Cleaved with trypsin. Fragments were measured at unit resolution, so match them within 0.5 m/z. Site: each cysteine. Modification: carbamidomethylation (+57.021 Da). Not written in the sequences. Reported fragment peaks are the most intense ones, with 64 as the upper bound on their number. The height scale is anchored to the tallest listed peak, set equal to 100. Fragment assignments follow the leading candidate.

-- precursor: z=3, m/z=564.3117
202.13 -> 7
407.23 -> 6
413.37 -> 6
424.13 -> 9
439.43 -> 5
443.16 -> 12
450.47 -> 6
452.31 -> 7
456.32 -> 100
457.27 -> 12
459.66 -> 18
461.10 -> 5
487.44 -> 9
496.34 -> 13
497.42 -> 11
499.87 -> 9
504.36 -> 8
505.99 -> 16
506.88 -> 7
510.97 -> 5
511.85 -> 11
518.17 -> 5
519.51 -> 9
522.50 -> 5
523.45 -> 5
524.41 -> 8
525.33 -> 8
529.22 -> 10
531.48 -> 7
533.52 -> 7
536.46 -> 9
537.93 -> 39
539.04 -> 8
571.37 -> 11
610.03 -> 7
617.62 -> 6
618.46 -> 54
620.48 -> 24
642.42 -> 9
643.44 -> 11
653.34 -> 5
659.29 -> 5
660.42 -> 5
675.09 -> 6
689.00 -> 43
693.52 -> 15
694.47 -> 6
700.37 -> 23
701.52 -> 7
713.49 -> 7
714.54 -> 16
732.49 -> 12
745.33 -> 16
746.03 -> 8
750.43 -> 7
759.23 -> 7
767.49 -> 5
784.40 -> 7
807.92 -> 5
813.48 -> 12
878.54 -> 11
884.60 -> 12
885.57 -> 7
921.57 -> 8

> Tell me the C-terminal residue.
Arginine, written R.

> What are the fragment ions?
y4 456.32
y5 571.37
y6 700.37
y7 813.48
y7++ 407.23
y9++ 499.87
y11++ 620.48
y12++ 689.00
y12+++ 459.66
y13++ 745.33
b2 202.13
b4 452.31
b7 750.43
b8 878.54
b9++ 496.34
b11++ 618.46
b9-H2O++ 487.44
b13-H2O++ or b6 693.52
y4 iso1 457.27
y6 iso1 701.52

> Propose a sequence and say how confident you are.
SNIHLQGKLEDPAIR [confident, 99%]

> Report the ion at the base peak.
m/z: 456.32 | Ion: y4 | Description: the last 4 residues (PAIR), charge 1+